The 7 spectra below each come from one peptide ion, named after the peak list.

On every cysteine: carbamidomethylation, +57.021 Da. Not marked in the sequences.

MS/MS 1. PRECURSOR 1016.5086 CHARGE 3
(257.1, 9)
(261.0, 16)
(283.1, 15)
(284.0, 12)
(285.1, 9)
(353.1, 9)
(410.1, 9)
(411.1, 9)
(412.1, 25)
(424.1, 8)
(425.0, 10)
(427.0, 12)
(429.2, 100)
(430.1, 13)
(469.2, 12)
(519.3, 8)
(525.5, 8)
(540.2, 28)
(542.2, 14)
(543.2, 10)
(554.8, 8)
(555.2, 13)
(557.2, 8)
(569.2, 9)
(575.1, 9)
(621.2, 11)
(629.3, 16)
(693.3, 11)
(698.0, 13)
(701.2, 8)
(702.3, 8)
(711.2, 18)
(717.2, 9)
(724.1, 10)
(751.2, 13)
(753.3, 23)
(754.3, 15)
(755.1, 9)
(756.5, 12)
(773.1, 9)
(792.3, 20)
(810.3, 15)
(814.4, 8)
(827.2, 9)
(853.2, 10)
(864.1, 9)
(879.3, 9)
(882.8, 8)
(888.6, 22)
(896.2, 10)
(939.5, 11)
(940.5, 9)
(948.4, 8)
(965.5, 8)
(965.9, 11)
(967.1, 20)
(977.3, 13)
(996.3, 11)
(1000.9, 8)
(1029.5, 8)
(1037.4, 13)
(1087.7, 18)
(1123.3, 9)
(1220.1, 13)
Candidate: IVQQAGGVGLNAATSADYTQYFYSLPANK, probability 90%
Share of listed intensity explained: 39%
Peak annotations:
(257.1, 9) "n/a"
(261.0, 16) "y2"
(283.1, 15) "n/a"
(284.0, 12) "n/a"
(285.1, 9) "n/a"
(353.1, 9) "n/a"
(410.1, 9) "n/a"
(411.1, 9) "y4-H2O"
(412.1, 25) "y4-NH3"
(424.1, 8) "n/a"
(425.0, 10) "n/a"
(427.0, 12) "n/a"
(429.2, 100) "y4"
(430.1, 13) "y4 isotope"
(469.2, 12) "b4"
(519.3, 8) "b11^2"
(525.5, 8) "n/a"
(540.2, 28) "b5"
(542.2, 14) "y5"
(543.2, 10) "n/a"
(554.8, 8) "n/a"
(555.2, 13) "n/a"
(557.2, 8) "n/a"
(569.2, 9) "a6"
(575.1, 9) "n/a"
(621.2, 11) "n/a"
(629.3, 16) "y6"
(693.3, 11) "n/a"
(698.0, 13) "n/a"
(701.2, 8) "n/a"
(702.3, 8) "n/a"
(711.2, 18) "n/a"
(717.2, 9) "n/a"
(724.1, 10) "n/a"
(751.2, 13) "n/a"
(753.3, 23) "b8"
(754.3, 15) "n/a"
(755.1, 9) "n/a"
(756.5, 12) "n/a"
(773.1, 9) "n/a"
(792.3, 20) "y7"
(810.3, 15) "b9"
(814.4, 8) "n/a"
(827.2, 9) "n/a"
(853.2, 10) "n/a"
(864.1, 9) "n/a"
(879.3, 9) "n/a"
(882.8, 8) "n/a"
(888.6, 22) "n/a"
(896.2, 10) "n/a"
(939.5, 11) "y8"
(940.5, 9) "n/a"
(948.4, 8) "n/a"
(965.5, 8) "n/a"
(965.9, 11) "n/a"
(967.1, 20) "n/a"
(977.3, 13) "n/a"
(996.3, 11) "n/a"
(1000.9, 8) "n/a"
(1029.5, 8) "n/a"
(1037.4, 13) "b11"
(1087.7, 18) "n/a"
(1123.3, 9) "n/a"
(1220.1, 13) "n/a"

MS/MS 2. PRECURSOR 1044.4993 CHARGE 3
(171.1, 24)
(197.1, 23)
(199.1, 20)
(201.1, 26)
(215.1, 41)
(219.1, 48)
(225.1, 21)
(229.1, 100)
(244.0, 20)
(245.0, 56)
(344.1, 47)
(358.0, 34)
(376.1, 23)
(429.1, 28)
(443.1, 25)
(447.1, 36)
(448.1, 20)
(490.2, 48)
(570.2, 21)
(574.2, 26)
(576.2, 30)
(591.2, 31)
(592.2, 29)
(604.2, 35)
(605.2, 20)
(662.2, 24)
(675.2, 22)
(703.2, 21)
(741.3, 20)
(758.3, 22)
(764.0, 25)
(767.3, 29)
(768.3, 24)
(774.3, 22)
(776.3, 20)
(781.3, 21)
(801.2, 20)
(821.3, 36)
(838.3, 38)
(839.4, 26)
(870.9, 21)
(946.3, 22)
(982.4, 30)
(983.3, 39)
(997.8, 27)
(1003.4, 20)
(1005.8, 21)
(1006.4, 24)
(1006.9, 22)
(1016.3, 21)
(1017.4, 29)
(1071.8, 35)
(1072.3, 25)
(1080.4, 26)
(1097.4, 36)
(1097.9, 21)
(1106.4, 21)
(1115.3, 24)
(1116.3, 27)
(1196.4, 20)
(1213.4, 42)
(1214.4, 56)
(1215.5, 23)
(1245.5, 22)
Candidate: FDKVNYAGSSGSPTGVNTNNFAIDEVVEIS, probability 90%
Share of listed intensity explained: 30%
Peak annotations:
(171.1, 24) "n/a"
(197.1, 23) "n/a"
(199.1, 20) "n/a"
(201.1, 26) "n/a"
(215.1, 41) "n/a"
(219.1, 48) "y2"
(225.1, 21) "n/a"
(229.1, 100) "n/a"
(244.0, 20) "n/a"
(245.0, 56) "b2-H2O"
(344.1, 47) "n/a"
(358.0, 34) "n/a"
(376.1, 23) "n/a"
(429.1, 28) "y4-H2O"
(443.1, 25) "n/a"
(447.1, 36) "y4"
(448.1, 20) "n/a"
(490.2, 48) "b4"
(570.2, 21) "n/a"
(574.2, 26) "n/a"
(576.2, 30) "a5"
(591.2, 31) "n/a"
(592.2, 29) "n/a"
(604.2, 35) "b5"
(605.2, 20) "n/a"
(662.2, 24) "n/a"
(675.2, 22) "y6"
(703.2, 21) "n/a"
(741.3, 20) "n/a"
(758.3, 22) "n/a"
(764.0, 25) "n/a"
(767.3, 29) "b6"
(768.3, 24) "n/a"
(774.3, 22) "n/a"
(776.3, 20) "n/a"
(781.3, 21) "n/a"
(801.2, 20) "n/a"
(821.3, 36) "b7-NH3"
(838.3, 38) "b7"
(839.4, 26) "b7 isotope"
(870.9, 21) "n/a"
(946.3, 22) "n/a"
(982.4, 30) "b9"
(983.3, 39) "n/a"
(997.8, 27) "n/a"
(1003.4, 20) "n/a"
(1005.8, 21) "n/a"
(1006.4, 24) "b20^2"
(1006.9, 22) "n/a"
(1016.3, 21) "n/a"
(1017.4, 29) "n/a"
(1071.8, 35) "n/a"
(1072.3, 25) "n/a"
(1080.4, 26) "n/a"
(1097.4, 36) "n/a"
(1097.9, 21) "n/a"
(1106.4, 21) "n/a"
(1115.3, 24) "n/a"
(1116.3, 27) "n/a"
(1196.4, 20) "b12-NH3"
(1213.4, 42) "b12"
(1214.4, 56) "n/a"
(1215.5, 23) "n/a"
(1245.5, 22) "n/a"

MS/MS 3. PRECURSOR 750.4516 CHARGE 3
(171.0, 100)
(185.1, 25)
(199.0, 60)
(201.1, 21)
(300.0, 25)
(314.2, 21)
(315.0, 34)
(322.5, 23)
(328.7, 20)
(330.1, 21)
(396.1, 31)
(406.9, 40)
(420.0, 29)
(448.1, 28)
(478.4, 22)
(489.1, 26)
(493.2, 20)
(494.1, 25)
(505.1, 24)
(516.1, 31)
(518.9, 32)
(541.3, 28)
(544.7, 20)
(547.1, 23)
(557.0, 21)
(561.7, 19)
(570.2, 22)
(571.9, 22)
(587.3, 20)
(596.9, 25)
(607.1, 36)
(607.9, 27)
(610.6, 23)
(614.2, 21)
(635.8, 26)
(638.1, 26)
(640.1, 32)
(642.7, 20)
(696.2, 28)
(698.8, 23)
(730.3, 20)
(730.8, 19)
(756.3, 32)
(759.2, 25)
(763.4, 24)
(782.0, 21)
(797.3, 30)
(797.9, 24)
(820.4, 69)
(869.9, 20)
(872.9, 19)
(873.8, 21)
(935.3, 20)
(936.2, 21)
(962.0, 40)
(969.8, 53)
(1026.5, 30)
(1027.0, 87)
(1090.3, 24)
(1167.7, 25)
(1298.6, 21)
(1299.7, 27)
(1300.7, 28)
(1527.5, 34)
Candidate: VVLAEVINIMEQIVGRPIKK, probability 90%
Share of listed intensity explained: 26%
Peak annotations:
(171.0, 100) "a2"
(185.1, 25) "n/a"
(199.0, 60) "b2"
(201.1, 21) "n/a"
(300.0, 25) "n/a"
(314.2, 21) "n/a"
(315.0, 34) "n/a"
(322.5, 23) "n/a"
(328.7, 20) "n/a"
(330.1, 21) "n/a"
(396.1, 31) "n/a"
(406.9, 40) "n/a"
(420.0, 29) "b8^2"
(448.1, 28) "n/a"
(478.4, 22) "n/a"
(489.1, 26) "n/a"
(493.2, 20) "n/a"
(494.1, 25) "n/a"
(505.1, 24) "n/a"
(516.1, 31) "n/a"
(518.9, 32) "n/a"
(541.3, 28) "n/a"
(544.7, 20) "n/a"
(547.1, 23) "y14^3"
(557.0, 21) "n/a"
(561.7, 19) "n/a"
(570.2, 22) "n/a"
(571.9, 22) "n/a"
(587.3, 20) "n/a"
(596.9, 25) "n/a"
(607.1, 36) "n/a"
(607.9, 27) "n/a"
(610.6, 23) "n/a"
(614.2, 21) "n/a"
(635.8, 26) "n/a"
(638.1, 26) "n/a"
(640.1, 32) "n/a"
(642.7, 20) "n/a"
(696.2, 28) "n/a"
(698.8, 23) "n/a"
(730.3, 20) "n/a"
(730.8, 19) "n/a"
(756.3, 32) "n/a"
(759.2, 25) "n/a"
(763.4, 24) "y13^2"
(782.0, 21) "n/a"
(797.3, 30) "y7"
(797.9, 24) "n/a"
(820.4, 69) "y14^2"
(869.9, 20) "y15^2"
(872.9, 19) "n/a"
(873.8, 21) "n/a"
(935.3, 20) "n/a"
(936.2, 21) "n/a"
(962.0, 40) "n/a"
(969.8, 53) "y17^2"
(1026.5, 30) "y18^2"
(1027.0, 87) "n/a"
(1090.3, 24) "n/a"
(1167.7, 25) "y10"
(1298.6, 21) "y11"
(1299.7, 27) "n/a"
(1300.7, 28) "n/a"
(1527.5, 34) "n/a"

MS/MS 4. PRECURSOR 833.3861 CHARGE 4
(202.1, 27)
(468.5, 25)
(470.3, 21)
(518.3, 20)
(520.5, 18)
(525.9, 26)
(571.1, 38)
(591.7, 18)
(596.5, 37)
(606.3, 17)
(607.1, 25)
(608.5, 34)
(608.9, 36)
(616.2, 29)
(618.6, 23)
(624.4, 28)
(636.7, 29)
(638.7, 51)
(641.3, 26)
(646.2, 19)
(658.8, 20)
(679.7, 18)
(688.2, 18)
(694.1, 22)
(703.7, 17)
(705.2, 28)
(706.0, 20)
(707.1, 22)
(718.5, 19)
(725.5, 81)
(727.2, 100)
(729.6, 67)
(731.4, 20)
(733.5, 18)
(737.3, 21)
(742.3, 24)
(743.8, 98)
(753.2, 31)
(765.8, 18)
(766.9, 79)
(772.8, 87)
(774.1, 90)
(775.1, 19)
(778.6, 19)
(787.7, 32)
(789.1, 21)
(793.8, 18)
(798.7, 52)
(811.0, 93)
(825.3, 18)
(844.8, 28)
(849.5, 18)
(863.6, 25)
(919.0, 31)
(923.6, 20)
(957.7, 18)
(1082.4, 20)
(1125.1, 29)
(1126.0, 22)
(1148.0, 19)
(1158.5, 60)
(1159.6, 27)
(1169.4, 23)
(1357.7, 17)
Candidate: SNYQAQTGQSSQDTNFTVQSPNKDSVTQNR, probability 90%
Share of listed intensity explained: 14%
Peak annotations:
(202.1, 27) "b2"
(468.5, 25) "n/a"
(470.3, 21) "n/a"
(518.3, 20) "y4"
(520.5, 18) "n/a"
(525.9, 26) "n/a"
(571.1, 38) "n/a"
(591.7, 18) "n/a"
(596.5, 37) "n/a"
(606.3, 17) "n/a"
(607.1, 25) "n/a"
(608.5, 34) "n/a"
(608.9, 36) "n/a"
(616.2, 29) "n/a"
(618.6, 23) "n/a"
(624.4, 28) "n/a"
(636.7, 29) "n/a"
(638.7, 51) "n/a"
(641.3, 26) "n/a"
(646.2, 19) "y17^3"
(658.8, 20) "n/a"
(679.7, 18) "n/a"
(688.2, 18) "n/a"
(694.1, 22) "n/a"
(703.7, 17) "n/a"
(705.2, 28) "n/a"
(706.0, 20) "n/a"
(707.1, 22) "n/a"
(718.5, 19) "n/a"
(725.5, 81) "n/a"
(727.2, 100) "y19^3"
(729.6, 67) "n/a"
(731.4, 20) "n/a"
(733.5, 18) "n/a"
(737.3, 21) "n/a"
(742.3, 24) "n/a"
(743.8, 98) "n/a"
(753.2, 31) "n/a"
(765.8, 18) "n/a"
(766.9, 79) "n/a"
(772.8, 87) "n/a"
(774.1, 90) "n/a"
(775.1, 19) "n/a"
(778.6, 19) "n/a"
(787.7, 32) "y14^2"
(789.1, 21) "n/a"
(793.8, 18) "n/a"
(798.7, 52) "n/a"
(811.0, 93) "n/a"
(825.3, 18) "n/a"
(844.8, 28) "n/a"
(849.5, 18) "n/a"
(863.6, 25) "n/a"
(919.0, 31) "n/a"
(923.6, 20) "n/a"
(957.7, 18) "n/a"
(1082.4, 20) "n/a"
(1125.1, 29) "n/a"
(1126.0, 22) "n/a"
(1148.0, 19) "n/a"
(1158.5, 60) "y10"
(1159.6, 27) "y10 isotope"
(1169.4, 23) "n/a"
(1357.7, 17) "b25^2"

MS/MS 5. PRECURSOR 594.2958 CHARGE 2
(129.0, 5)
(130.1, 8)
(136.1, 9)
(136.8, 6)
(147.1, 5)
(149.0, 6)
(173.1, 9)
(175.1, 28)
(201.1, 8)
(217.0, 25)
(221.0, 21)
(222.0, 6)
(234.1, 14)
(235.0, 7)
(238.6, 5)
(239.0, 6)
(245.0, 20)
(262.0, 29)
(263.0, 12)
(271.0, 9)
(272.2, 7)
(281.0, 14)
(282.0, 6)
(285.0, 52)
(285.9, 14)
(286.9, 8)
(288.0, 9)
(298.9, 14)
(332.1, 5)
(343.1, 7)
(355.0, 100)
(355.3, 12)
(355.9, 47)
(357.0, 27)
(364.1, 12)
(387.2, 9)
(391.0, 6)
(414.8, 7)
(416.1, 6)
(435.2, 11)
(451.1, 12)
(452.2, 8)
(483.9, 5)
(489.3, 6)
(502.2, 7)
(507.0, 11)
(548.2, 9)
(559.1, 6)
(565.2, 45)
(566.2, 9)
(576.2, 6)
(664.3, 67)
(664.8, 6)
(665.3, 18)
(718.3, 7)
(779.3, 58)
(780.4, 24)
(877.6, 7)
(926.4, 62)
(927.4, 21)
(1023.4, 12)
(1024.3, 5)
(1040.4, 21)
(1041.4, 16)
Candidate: FNFDVNYLR, probability 99%
Share of listed intensity explained: 45%
Peak annotations:
(129.0, 5) "n/a"
(130.1, 8) "n/a"
(136.1, 9) "Y immonium"
(136.8, 6) "n/a"
(147.1, 5) "n/a"
(149.0, 6) "n/a"
(173.1, 9) "n/a"
(175.1, 28) "y1"
(201.1, 8) "n/a"
(217.0, 25) "n/a"
(221.0, 21) "n/a"
(222.0, 6) "n/a"
(234.1, 14) "a2"
(235.0, 7) "n/a"
(238.6, 5) "n/a"
(239.0, 6) "n/a"
(245.0, 20) "b2-NH3"
(262.0, 29) "b2"
(263.0, 12) "n/a"
(271.0, 9) "y2-NH3"
(272.2, 7) "n/a"
(281.0, 14) "n/a"
(282.0, 6) "n/a"
(285.0, 52) "n/a"
(285.9, 14) "n/a"
(286.9, 8) "n/a"
(288.0, 9) "y2"
(298.9, 14) "n/a"
(332.1, 5) "n/a"
(343.1, 7) "n/a"
(355.0, 100) "n/a"
(355.3, 12) "n/a"
(355.9, 47) "n/a"
(357.0, 27) "n/a"
(364.1, 12) "n/a"
(387.2, 9) "n/a"
(391.0, 6) "b3-H2O"
(414.8, 7) "n/a"
(416.1, 6) "n/a"
(435.2, 11) "n/a"
(451.1, 12) "y3"
(452.2, 8) "n/a"
(483.9, 5) "n/a"
(489.3, 6) "n/a"
(502.2, 7) "n/a"
(507.0, 11) "b4-NH3"
(548.2, 9) "y4-NH3"
(559.1, 6) "n/a"
(565.2, 45) "y4"
(566.2, 9) "y4 isotope"
(576.2, 6) "n/a"
(664.3, 67) "y5"
(664.8, 6) "n/a"
(665.3, 18) "n/a"
(718.3, 7) "n/a"
(779.3, 58) "y6"
(780.4, 24) "y6 isotope"
(877.6, 7) "n/a"
(926.4, 62) "y7"
(927.4, 21) "y7 isotope"
(1023.4, 12) "n/a"
(1024.3, 5) "n/a"
(1040.4, 21) "y8"
(1041.4, 16) "y8 isotope"

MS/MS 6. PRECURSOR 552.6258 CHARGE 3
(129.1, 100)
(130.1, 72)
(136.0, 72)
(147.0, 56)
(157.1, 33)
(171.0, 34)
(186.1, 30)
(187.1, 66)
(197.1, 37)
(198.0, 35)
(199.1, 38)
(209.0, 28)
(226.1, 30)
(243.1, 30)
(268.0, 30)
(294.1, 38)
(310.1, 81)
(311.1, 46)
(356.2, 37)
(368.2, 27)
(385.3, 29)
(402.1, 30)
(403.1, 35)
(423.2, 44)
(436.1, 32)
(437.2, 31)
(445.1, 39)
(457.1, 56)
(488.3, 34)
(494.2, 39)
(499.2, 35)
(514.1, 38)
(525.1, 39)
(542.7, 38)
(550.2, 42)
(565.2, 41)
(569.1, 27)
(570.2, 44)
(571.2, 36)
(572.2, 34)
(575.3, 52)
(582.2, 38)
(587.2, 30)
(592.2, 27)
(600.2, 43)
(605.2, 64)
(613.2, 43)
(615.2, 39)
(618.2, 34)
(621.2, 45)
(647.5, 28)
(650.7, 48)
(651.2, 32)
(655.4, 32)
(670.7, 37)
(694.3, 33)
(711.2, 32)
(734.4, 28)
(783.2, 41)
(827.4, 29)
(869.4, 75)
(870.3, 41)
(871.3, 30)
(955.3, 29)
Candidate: QNLSESKGELFIYK, probability 98%
Share of listed intensity explained: 27%
Peak annotations:
(129.1, 100) "n/a"
(130.1, 72) "n/a"
(136.0, 72) "Y immonium"
(147.0, 56) "y1"
(157.1, 33) "n/a"
(171.0, 34) "n/a"
(186.1, 30) "n/a"
(187.1, 66) "n/a"
(197.1, 37) "n/a"
(198.0, 35) "n/a"
(199.1, 38) "n/a"
(209.0, 28) "n/a"
(226.1, 30) "b2-NH3"
(243.1, 30) "b2"
(268.0, 30) "n/a"
(294.1, 38) "n/a"
(310.1, 81) "y2"
(311.1, 46) "n/a"
(356.2, 37) "b3"
(368.2, 27) "n/a"
(385.3, 29) "b7-H2O^2"
(402.1, 30) "n/a"
(403.1, 35) "n/a"
(423.2, 44) "y3"
(436.1, 32) "n/a"
(437.2, 31) "n/a"
(445.1, 39) "n/a"
(457.1, 56) "n/a"
(488.3, 34) "n/a"
(494.2, 39) "n/a"
(499.2, 35) "y8^2"
(514.1, 38) "n/a"
(525.1, 39) "n/a"
(542.7, 38) "y9^2"
(550.2, 42) "n/a"
(565.2, 41) "n/a"
(569.1, 27) "n/a"
(570.2, 44) "y4"
(571.2, 36) "n/a"
(572.2, 34) "n/a"
(575.3, 52) "n/a"
(582.2, 38) "n/a"
(587.2, 30) "n/a"
(592.2, 27) "n/a"
(600.2, 43) "n/a"
(605.2, 64) "n/a"
(613.2, 43) "n/a"
(615.2, 39) "n/a"
(618.2, 34) "n/a"
(621.2, 45) "n/a"
(647.5, 28) "n/a"
(650.7, 48) "y11^2"
(651.2, 32) "n/a"
(655.4, 32) "n/a"
(670.7, 37) "n/a"
(694.3, 33) "n/a"
(711.2, 32) "n/a"
(734.4, 28) "n/a"
(783.2, 41) "n/a"
(827.4, 29) "n/a"
(869.4, 75) "y7"
(870.3, 41) "y7 isotope"
(871.3, 30) "n/a"
(955.3, 29) "b9-H2O"

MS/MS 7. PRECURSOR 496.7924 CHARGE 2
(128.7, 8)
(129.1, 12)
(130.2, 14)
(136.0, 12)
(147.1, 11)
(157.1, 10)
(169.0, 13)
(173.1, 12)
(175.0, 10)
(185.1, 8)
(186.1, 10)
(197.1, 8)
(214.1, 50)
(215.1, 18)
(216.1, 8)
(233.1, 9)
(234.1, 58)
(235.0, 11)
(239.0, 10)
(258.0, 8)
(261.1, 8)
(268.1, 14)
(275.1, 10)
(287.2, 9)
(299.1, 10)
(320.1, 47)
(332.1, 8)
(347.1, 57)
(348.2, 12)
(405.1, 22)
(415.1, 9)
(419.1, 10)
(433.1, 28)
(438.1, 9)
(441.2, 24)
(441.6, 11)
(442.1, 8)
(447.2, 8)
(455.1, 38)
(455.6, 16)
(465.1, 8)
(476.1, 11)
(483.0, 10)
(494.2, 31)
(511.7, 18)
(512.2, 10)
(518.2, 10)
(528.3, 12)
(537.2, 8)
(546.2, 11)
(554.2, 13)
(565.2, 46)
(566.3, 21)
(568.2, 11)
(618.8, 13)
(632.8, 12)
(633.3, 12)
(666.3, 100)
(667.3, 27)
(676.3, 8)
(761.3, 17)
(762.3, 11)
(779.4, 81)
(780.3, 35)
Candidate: GGVLTAFLSK, probability 99%
Share of listed intensity explained: 46%
Peak annotations:
(128.7, 8) "n/a"
(129.1, 12) "n/a"
(130.2, 14) "n/a"
(136.0, 12) "n/a"
(147.1, 11) "y1"
(157.1, 10) "n/a"
(169.0, 13) "n/a"
(173.1, 12) "n/a"
(175.0, 10) "n/a"
(185.1, 8) "n/a"
(186.1, 10) "a3"
(197.1, 8) "n/a"
(214.1, 50) "b3"
(215.1, 18) "n/a"
(216.1, 8) "n/a"
(233.1, 9) "n/a"
(234.1, 58) "y2"
(235.0, 11) "n/a"
(239.0, 10) "n/a"
(258.0, 8) "n/a"
(261.1, 8) "n/a"
(268.1, 14) "n/a"
(275.1, 10) "n/a"
(287.2, 9) "n/a"
(299.1, 10) "a4"
(320.1, 47) "n/a"
(332.1, 8) "n/a"
(347.1, 57) "y3"
(348.2, 12) "n/a"
(405.1, 22) "n/a"
(415.1, 9) "n/a"
(419.1, 10) "n/a"
(433.1, 28) "n/a"
(438.1, 9) "n/a"
(441.2, 24) "n/a"
(441.6, 11) "n/a"
(442.1, 8) "n/a"
(447.2, 8) "n/a"
(455.1, 38) "n/a"
(455.6, 16) "n/a"
(465.1, 8) "n/a"
(476.1, 11) "n/a"
(483.0, 10) "n/a"
(494.2, 31) "y4"
(511.7, 18) "n/a"
(512.2, 10) "n/a"
(518.2, 10) "n/a"
(528.3, 12) "n/a"
(537.2, 8) "n/a"
(546.2, 11) "n/a"
(554.2, 13) "n/a"
(565.2, 46) "y5"
(566.3, 21) "y5 isotope"
(568.2, 11) "n/a"
(618.8, 13) "n/a"
(632.8, 12) "n/a"
(633.3, 12) "n/a"
(666.3, 100) "y6"
(667.3, 27) "y6 isotope"
(676.3, 8) "n/a"
(761.3, 17) "y7-H2O"
(762.3, 11) "n/a"
(779.4, 81) "y7"
(780.3, 35) "y7 isotope"

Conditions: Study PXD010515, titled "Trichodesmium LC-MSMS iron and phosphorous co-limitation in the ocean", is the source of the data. The biological source of the sample is Trichodesmium erythraeum IMS101. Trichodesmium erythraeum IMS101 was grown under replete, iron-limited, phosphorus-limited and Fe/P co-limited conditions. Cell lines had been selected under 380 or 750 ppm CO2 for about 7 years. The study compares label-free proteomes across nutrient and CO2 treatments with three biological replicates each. Recorded for this sample: strain: IMS101. enzyme=trypsin. Spectrometer: Orbitrap Fusion. Fragment masses are of low resolution, good to about 0.5 m/z.